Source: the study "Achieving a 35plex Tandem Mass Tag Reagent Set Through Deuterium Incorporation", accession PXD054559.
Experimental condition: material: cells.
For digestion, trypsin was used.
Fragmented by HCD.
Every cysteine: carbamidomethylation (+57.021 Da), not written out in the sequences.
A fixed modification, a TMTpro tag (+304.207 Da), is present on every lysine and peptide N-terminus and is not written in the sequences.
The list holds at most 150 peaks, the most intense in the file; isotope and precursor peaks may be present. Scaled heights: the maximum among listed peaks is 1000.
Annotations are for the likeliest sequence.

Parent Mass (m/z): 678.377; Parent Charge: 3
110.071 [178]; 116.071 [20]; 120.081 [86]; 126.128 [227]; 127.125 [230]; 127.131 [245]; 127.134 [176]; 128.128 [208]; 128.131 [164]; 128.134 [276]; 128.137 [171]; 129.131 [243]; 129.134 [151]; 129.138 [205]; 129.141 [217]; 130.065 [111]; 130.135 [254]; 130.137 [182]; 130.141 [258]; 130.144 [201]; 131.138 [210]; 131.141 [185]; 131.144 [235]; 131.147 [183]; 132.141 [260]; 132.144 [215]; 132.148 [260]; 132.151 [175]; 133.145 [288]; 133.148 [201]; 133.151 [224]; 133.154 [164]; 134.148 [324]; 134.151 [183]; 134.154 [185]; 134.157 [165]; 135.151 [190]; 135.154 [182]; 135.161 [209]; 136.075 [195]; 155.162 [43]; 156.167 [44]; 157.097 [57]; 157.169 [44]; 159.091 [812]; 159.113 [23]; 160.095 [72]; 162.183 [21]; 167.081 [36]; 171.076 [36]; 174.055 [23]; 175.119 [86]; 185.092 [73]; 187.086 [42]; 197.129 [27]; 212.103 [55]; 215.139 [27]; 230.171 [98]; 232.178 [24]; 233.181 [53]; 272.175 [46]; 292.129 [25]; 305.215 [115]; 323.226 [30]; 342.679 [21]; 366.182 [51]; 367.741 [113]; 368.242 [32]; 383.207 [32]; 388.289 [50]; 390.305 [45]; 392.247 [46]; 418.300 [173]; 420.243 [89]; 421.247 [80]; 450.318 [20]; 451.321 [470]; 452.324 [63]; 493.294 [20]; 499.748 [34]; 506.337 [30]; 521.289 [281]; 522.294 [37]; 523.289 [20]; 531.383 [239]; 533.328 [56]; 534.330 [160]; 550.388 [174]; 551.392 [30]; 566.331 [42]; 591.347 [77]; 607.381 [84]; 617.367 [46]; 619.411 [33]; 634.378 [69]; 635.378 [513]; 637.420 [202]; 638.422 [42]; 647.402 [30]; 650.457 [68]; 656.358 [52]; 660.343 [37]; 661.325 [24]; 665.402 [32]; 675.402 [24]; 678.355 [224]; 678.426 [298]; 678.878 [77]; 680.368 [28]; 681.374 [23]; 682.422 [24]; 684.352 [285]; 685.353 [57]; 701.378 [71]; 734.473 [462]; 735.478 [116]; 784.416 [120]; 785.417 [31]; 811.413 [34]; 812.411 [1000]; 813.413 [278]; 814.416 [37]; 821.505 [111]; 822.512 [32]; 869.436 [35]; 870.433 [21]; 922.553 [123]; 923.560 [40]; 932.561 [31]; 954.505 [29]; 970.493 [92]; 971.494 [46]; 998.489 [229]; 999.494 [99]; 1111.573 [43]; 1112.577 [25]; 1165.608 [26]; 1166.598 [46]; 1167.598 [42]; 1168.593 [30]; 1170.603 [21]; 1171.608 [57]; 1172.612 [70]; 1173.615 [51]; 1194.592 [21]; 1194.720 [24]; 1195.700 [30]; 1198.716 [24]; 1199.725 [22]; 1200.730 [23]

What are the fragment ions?
451.321 is y1 +K, 550.388 is y2 +V, 637.420 is y3 +S, 734.473 is y4 +P, 367.741 is y4 2+, 821.505 is y5 +S, 922.553 is y6 +T, 392.247 is b1 +S, 521.289 is b2 +E, 684.352 is b3 +Y, 812.411 is b4 +Q, 998.489 is b5 +W, 1111.573 is b6 +I, 619.411 is y3-H2O, 493.294 is a2, 656.358 is a3, 784.416 is a4, 970.493 is a5, 157.097 is int(SP-CO), 167.081 is int(SP-H2O), 185.092 is int(SP), 197.129 is int(IT-H2O), 215.139 is int(IT), 292.129 is int(YQ), 136.075 is imm. Y, 159.091 is imm. W, 305.215 is intact tag, 126.128 is tag reporter, 127.125 is tag reporter, 127.131 is tag reporter, 127.134 is tag reporter, 128.128 is tag reporter, 128.131 is tag reporter, 128.134 is tag reporter, 128.137 is tag reporter, 129.131 is tag reporter, 129.134 is tag reporter, 129.138 is tag reporter, 129.141 is tag reporter, 130.135 is tag reporter, 130.137 is tag reporter, 130.141 is tag reporter, 130.144 is tag reporter, 131.138 is tag reporter, 131.141 is tag reporter, 131.144 is tag reporter, 131.147 is tag reporter, 132.141 is tag reporter, 132.144 is tag reporter, 132.148 is tag reporter, 132.151 is tag reporter, 133.145 is tag reporter, 133.148 is tag reporter, 133.151 is tag reporter, 133.154 is tag reporter, 134.148 is tag reporter, 134.151 is tag reporter, 134.154 is tag reporter, 134.157 is tag reporter, 135.151 is tag reporter, 135.154 is tag reporter, 135.161 is tag reporter, 160.095 is imm. W isotope, 368.242 is y4 2+ isotope, 452.324 is y1 isotope, 522.294 is b2 isotope, 551.392 is y2 isotope, 638.422 is y3 isotope, 685.353 is b3 isotope, 735.478 is y4 isotope, 785.417 is a4 isotope, 813.413 is b4 isotope, 814.416 is b4 2nd isotope, 822.512 is y5 isotope, 923.560 is y6 isotope, 971.494 is a5 isotope, 999.494 is b5 isotope, 1112.577 is b6 isotope

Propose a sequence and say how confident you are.
SEYQWITSPSVK (secure, 99%)

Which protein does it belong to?
Centrosomal protein of 78 kDa (CEP78, Q5JTW2), residues 318 to 329.

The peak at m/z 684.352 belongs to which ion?
The ion b3 accounts for m/z 684.352: the first 3 residues (SEY), charge 1+.

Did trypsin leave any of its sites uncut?
Zero missed sites.

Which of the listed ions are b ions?
b1, b2, b3, b4, b5 and b6.